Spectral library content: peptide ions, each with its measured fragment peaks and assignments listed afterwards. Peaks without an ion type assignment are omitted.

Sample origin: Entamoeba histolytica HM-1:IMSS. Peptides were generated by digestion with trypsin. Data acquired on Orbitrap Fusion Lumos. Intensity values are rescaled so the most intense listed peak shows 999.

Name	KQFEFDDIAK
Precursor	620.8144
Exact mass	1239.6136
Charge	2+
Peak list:
129.102 (999) y1-H2O+
130.086 (214) y1-NH3+
147.113 (355) y1+
200.139 (65) y2-H2O+
201.124 (69) y2-NH3+
218.150 (264) y2+
229.118 (30) int. DI
239.150 (128) b2-H2O+
240.134 (172) b2-NH3+
248.139 (24) int. QF-CO
249.124 (33) int. FE-CO
257.161 (68) b2+
259.108 (33) int. FE-H2O
276.134 (37) int. QF
277.118 (68) int. FE
331.234 (130) y3+
378.129 (85) int. FDD
404.228 (28) b3+
446.262 (99) y4+
507.174 (48) int. EFDD
547.761 (36) b9++
561.287 (62) y5+
612.302 (54) precursor-NH3++
708.355 (113) y6+
795.364 (50) b6+
837.399 (115) y7+
893.364 (38) b7-NH3+
910.393 (202) b7+
984.466 (400) y8+
1023.473 (65) b8+
1094.515 (79) b9+
1095.500 (149) y9-NH3+
1112.524 (143) y9+
//
Estimated probability: 0.99

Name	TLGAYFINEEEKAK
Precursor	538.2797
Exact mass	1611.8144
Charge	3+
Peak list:
171.113 (34) int. LG
187.144 (999) a2+
197.128 (14) b2-H2O+
200.140 (14) y2-H2O+
207.113 (25) int. AY-CO
215.139 (124) b2+
218.150 (37) y2+
228.135 (13) int. IN
233.165 (72) int. FI-CO
235.108 (19) int. AY
240.135 (22) int. EK-H2O
242.150 (22) int. LGA
244.093 (30) int. NE
258.144 (14) int. EK
261.160 (18) int. FI
272.160 (43) b3+
283.144 (96) int. YF-CO
292.129 (212) int. GAY
311.139 (54) int. YF
346.245 (44) y3+
373.136 (14) int. NEE
424.214 (19) y7++
439.198 (67) int. GAYF
475.287 (42) y4+
480.755 (20) y8++
502.178 (24) int. NEEE
506.261 (13) b5+
554.287 (58) y9++
604.329 (60) y5+
635.317 (19) b6-H2O+
635.818 (84) y10++
671.337 (13) y11++
671.840 (14) y11++ iso1
699.847 (75) y12++
715.361 (18) y6-H2O+
733.371 (77) y6+
756.386 (13) y13++
829.406 (14) y7-H2O+
830.389 (55) y7-NH3+
847.415 (319) y7+
943.478 (29) y8-NH3+
960.500 (229) y8+
1090.544 (14) y9-NH3+
1107.568 (144) y9+
1270.623 (24) y10+
//
Estimated probability: 0.99

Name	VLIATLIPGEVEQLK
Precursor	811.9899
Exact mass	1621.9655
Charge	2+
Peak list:
185.165 (149) a2+
199.181 (60) int. LI-CO
213.160 (297) b2+
215.139 (45) int. TL
227.176 (49) int. LI
242.150 (133) int. QL
268.166 (117) int. IPG
286.176 (59) int. IAT
326.244 (130) b3+
381.250 (78) int. LIPG
383.193 (39) int. PGEV
388.255 (43) y3+
397.281 (36) b4+
399.260 (87) int. LIAT
480.318 (149) b5-H2O+
498.329 (103) b5+
512.235 (47) int. PGEVE
517.298 (55) y4+
593.402 (140) b6-H2O+
611.412 (69) b6+
616.365 (52) y5+
640.293 (75) int. PGEVEQ
802.430 (44) y7+
899.482 (999) y8+
1012.567 (249) y9+
1125.652 (76) y10+
1226.700 (106) y11+
1297.736 (107) y12+
//
Estimated probability: 0.99

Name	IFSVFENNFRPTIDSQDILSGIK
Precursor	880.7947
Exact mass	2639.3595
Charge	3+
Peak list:
187.107 (55) int. SV
207.113 (37) int. FS-CO
217.097 (35) int. FS-H2O
233.165 (999) a2+
235.107 (96) int. FS
249.123 (30) int. FE-CO
260.197 (66) y2+
261.160 (484) b2+
277.118 (52) int. FE
316.165 (100) int. FSV-H2O
317.218 (159) y3+
330.181 (395) b3-H2O+
334.176 (62) int. FSV
348.192 (235) b3+
404.250 (267) y4+
429.250 (88) b4-H2O+
446.152 (36) int. DSQD
517.334 (155) y5+
630.418 (146) y6+
745.445 (55) y7+
771.928 (44) y14++
845.462 (61) y15++
902.483 (62) y16++
950.995 (27) y17-NH3++
959.505 (184) y17++
1015.019 (41) y18-H2O++
1015.518 (65) y18-NH3++
1024.025 (261) y18++
1075.562 (69) y10+
1089.053 (54) y19-NH3++
1097.559 (629) y19++
1147.094 (155) y20++
1181.607 (57) y21-H2O++
1182.103 (90) y21-H2O++ iso1
1190.610 (681) y21++
1255.635 (46) y22-NH3++
1264.143 (142) y22++
1386.746 (136) y13+
//
Estimated probability: 0.99

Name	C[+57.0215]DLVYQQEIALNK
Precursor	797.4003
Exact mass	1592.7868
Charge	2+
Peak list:
229.118 (31) int. DL
244.130 (45) y2-NH3+
248.070 (59) a2+
257.125 (37) int. QQ
258.108 (45) int. QE
261.156 (196) y2+
276.065 (885) b2+
292.130 (47) int. YQ
361.154 (162) a3+
371.138 (38) b3-H2O+
371.193 (46) int. QEI
374.240 (96) y3+
389.149 (999) b3+
420.188 (47) int. YQQ
445.277 (249) y4+
460.223 (74) a4+
488.217 (91) b4+
549.229 (86) int. YQQE
558.362 (87) y5+
687.404 (96) y6+
815.462 (97) y7+
925.517 (42) y8-H2O+
926.496 (86) y8-NH3+
943.523 (114) y8+
1089.556 (37) y9-NH3+
1106.583 (502) y9+
1205.652 (144) y10+
1318.740 (44) y11+
//
Estimated probability: 0.99